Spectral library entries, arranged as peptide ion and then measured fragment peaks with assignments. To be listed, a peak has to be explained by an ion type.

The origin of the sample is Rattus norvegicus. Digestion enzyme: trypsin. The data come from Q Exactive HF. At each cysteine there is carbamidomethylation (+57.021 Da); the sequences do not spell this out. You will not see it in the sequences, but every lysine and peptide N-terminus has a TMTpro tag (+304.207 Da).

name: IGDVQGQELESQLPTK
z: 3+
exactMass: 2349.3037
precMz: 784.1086
MZ: [186.087, 198.087, 215.139, 216.098, 225.123, 228.134, 243.134, 258.108, 297.119, 305.214, 314.146, 315.130, 329.182, 354.166, 372.176, 390.303, 418.298, 443.188, 451.320, 475.319, 534.357, 552.367, 562.352, 590.347, 631.410, 649.420, 661.420, 689.415, 762.504, 789.478, 817.473, 874.494, 890.565, 974.558, 977.598, 985.529, 1002.553, 1103.601, 1106.640, 1114.572, 1131.596, 1244.681, 1373.723, 1442.745, 1570.801, 1588.812, 1701.894, 1858.982]
abundance: [7, 1, 3, 6, 2, 1, 6, 4, 3, 7, 3, 7, 1, 2, 1, 2, 9, 2, 28, 2, 2, 13, 3, 31, 3, 100, 4, 42, 12, 3, 49, 22, 1, 2, 3, 2, 21, 3, 2, 5, 49, 8, 4, 2, 1, 1, 1, 4]
label: ["int(QG)", "int(SQ-H2O)", "int(EL-CO)", "int(SQ)", "int(EL-H2O)", "int(VQ)", "int(EL)", "int(QE)", "int(GQE-H2O)", "tag ion", "int(QGQ)", "int(GQE)", "int(SQL)", "int(ELE-H2O)", "int(ELE)", "a1", "b1", "int(QGQE)", "y1", "b2", "y2-H2O", "y2", "a3", "b3", "y3-H2O", "y3", "a4", "b4", "y4", "a5", "b5", "b6", "y5", "a7", "y6", "b7-NH3", "b7", "a8", "y7", "b8-NH3", "b8", "b9", "b10", "b11-H2O", "b12-H2O", "b12", "b13", "y14-NH3"]
Assignment confidence: near certain, 99%

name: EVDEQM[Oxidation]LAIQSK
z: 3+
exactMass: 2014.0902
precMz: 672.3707
MZ: [157.133, 185.128, 215.103, 226.164, 233.132, 240.098, 242.150, 245.077, 258.108, 261.126, 276.101, 305.214, 332.164, 355.125, 373.135, 406.262, 434.257, 451.320, 505.331, 515.315, 520.341, 533.326, 538.352, 630.342, 648.353, 648.400, 649.386, 666.411, 749.401, 759.384, 777.395, 779.495, 833.506, 850.532, 877.459, 887.442, 905.453, 963.616, 988.490, 1034.477, 1035.463, 1052.489, 1101.576, 1137.579, 1165.572, 1172.612, 1236.611]
abundance: [4, 2, 1, 1, 3, 4, 2, 6, 4, 3, 2, 8, 3, 2, 2, 1, 13, 28, 1, 3, 2, 23, 47, 1, 43, 11, 12, 37, 4, 3, 47, 26, 2, 12, 4, 13, 59, 3, 22, 18, 3, 100, 4, 2, 6, 6, 5]
label: ["int(LA-CO)", "int(LA)", "int(VD)", "y1++", "int(M[Oxidation]L-CO)", "int(EQ-H2O)", "int(IQ)", "int(DE)", "int(EQ)", "int(M[Oxidation]L)", "int(QM[Oxidation])", "tag ion", "int(M[Oxidation]LA)", "int(DEQ-H2O)", "int(DEQ)", "a1", "b1", "y1", "a2", "b2-H2O", "y2-H2O", "b2", "y2", "b3-H2O", "b3", "y3-H2O", "y3-NH3", "y3", "a4", "b4-H2O", "b4", "y4", "y5-NH3", "y5", "a5", "b5-H2O", "b5", "y6", "b6-CH4SO", "b6-H2O", "b6-NH3", "b6", "b7-CH4SO", "a7", "b7", "b8-CH4SO", "b8"]
Assignment confidence: near certain, 99%

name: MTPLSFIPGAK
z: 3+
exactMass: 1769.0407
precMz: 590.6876
MZ: [120.081, 155.081, 226.119, 280.165, 298.176, 305.214, 408.259, 436.255, 451.320, 509.308, 519.293, 522.357, 537.302, 579.378, 606.360, 616.344, 634.354, 658.421, 676.431, 719.444, 747.439, 789.515, 806.476, 816.460, 834.471, 953.544, 963.529, 981.539, 1066.630, 1094.624]
abundance: [55, 7, 2, 11, 2, 3, 1, 9, 13, 2, 6, 10, 39, 29, 2, 5, 4, 1, 100, 4, 15, 1, 3, 55, 34, 9, 15, 21, 1, 4]
label: ["imm(F)", "int(PG)", "int(PGA)", "int(PLS-H2O)", "int(PLS)", "tag ion", "a1", "b1", "y1", "a2", "b2-H2O", "y2", "b2", "y3", "a3", "b3-H2O", "b3", "y4-H2O", "y4", "a4", "b4", "y5", "a5", "b5-H2O", "b5", "a6", "b6-H2O", "b6", "a7", "b7"]
Assignment confidence: near certain, 99%

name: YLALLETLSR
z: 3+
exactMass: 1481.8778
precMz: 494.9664
MZ: [112.087, 136.076, 157.133, 158.092, 175.119, 185.128, 187.144, 199.180, 201.123, 213.087, 215.139, 227.175, 231.097, 243.134, 245.124, 262.151, 305.214, 326.171, 344.181, 358.208, 375.235, 440.283, 458.272, 459.255, 468.278, 476.283, 553.367, 581.362, 587.315, 605.325, 624.404, 652.399, 700.398, 718.409, 737.488, 765.483, 813.481, 831.493, 878.567, 902.529]
abundance: [2, 2, 2, 4, 12, 1, 3, 5, 1, 3, 6, 2, 2, 5, 9, 9, 4, 4, 3, 3, 8, 9, 3, 2, 38, 35, 5, 52, 15, 56, 7, 100, 7, 43, 5, 41, 2, 12, 2, 4]
label: ["imm(R-NH3)", "imm(Y)", "int(LA-CO)", "y1-NH3", "y1", "int(LA)", "int(TL-CO)", "int(LL-CO)", "int(LS)", "int(ET-H2O)", "int(TL)", "int(LL)", "int(ET)", "int(LE)", "y2-NH3", "y2", "tag ion", "int(LET-H2O)", "int(LET)", "y3-NH3", "y3", "a1", "y4-H2O", "y4-NH3", "b1", "y4", "a2", "b2", "y5-H2O", "y5", "a3", "b3", "y6-H2O", "y6", "a4", "b4", "y7-H2O", "y7", "b5", "y8"]
Assignment confidence: near certain, 99%

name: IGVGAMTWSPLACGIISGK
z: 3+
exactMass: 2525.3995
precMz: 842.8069
MZ: [159.092, 183.149, 201.123, 211.144, 218.059, 232.075, 282.182, 289.097, 298.176, 305.215, 331.144, 369.213, 390.304, 402.180, 418.299, 442.212, 451.320, 475.320, 499.233, 508.342, 546.393, 574.389, 595.374, 612.317, 631.411, 702.447, 708.458, 821.542, 833.488, 878.564, 906.543, 916.525, 934.535, 1038.595, 1092.621, 1102.606, 1109.632, 1120.615, 1179.652, 1189.636, 1207.647, 1286.690, 1319.768, 1417.786, 1488.823]
abundance: [34, 18, 3, 18, 7, 4, 18, 7, 6, 10, 11, 5, 4, 3, 22, 6, 22, 6, 8, 62, 4, 17, 100, 8, 14, 50, 95, 9, 53, 28, 3, 39, 78, 23, 14, 33, 12, 32, 7, 42, 83, 4, 18, 12, 9]
label: ["imm(W)", "int(PL-CO)", "int(IS)", "int(PL)", "int(CG)", "int(AC)", "int(PLA)", "int(ACG)", "int(SPL)", "tag ion", "int(CGI)", "int(SPLA)", "a1", "int(LACG)", "b1", "int(PLAC)", "y1", "b2", "int(PLACG)", "y2", "a3", "b3", "y3", "int(PLACGI)", "b4", "b5", "y4", "y5", "b6", "y6", "a7", "b7-H2O", "b7", "y7", "a8", "b8-H2O", "y8", "b8", "a9", "b9-H2O", "b9", "b10-H2O", "y10", "b11", "b12"]
Assignment confidence: near certain, 99%